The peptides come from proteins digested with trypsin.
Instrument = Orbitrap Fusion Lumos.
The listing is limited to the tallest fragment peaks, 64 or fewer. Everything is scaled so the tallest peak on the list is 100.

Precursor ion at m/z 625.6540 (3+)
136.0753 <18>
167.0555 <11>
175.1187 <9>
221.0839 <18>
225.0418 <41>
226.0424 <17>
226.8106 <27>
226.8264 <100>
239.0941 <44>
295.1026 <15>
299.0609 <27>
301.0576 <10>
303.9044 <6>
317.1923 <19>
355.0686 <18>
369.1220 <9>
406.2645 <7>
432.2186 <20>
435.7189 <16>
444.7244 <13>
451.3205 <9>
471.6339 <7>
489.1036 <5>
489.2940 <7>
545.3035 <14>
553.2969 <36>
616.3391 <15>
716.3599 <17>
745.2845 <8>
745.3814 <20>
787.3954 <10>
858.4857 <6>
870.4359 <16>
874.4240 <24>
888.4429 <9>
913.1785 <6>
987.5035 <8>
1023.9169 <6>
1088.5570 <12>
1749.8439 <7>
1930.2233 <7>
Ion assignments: 553.2969 = b2 | 874.4240 = y8 | 745.3814 = y7 | 432.2186 = y4 | 317.1923 = y3 | 136.0753 = imm(Y) | 716.3599 = b3 | 870.4359 = b5-H2O | 616.3391 = y6 | 545.3035 = y5 | 1088.5570 = y10 | 787.3954 = b4 | 888.4429 = b5 | 175.1187 = y1 | 987.5035 = y9 | 489.2940 = b2-CH4SO | 406.2645 = b1
Candidate: [TMTpro]-TM[Oxidation]YATLEEAIDAAR
Estimated confidence: 99%
Mods: a TMTpro tag on the N-terminus and oxidation on M2
Theoretical neutral mass: 1873.9416 Da
Explained intensity: 38%
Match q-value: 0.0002
Neutral mass: 1873.940 Da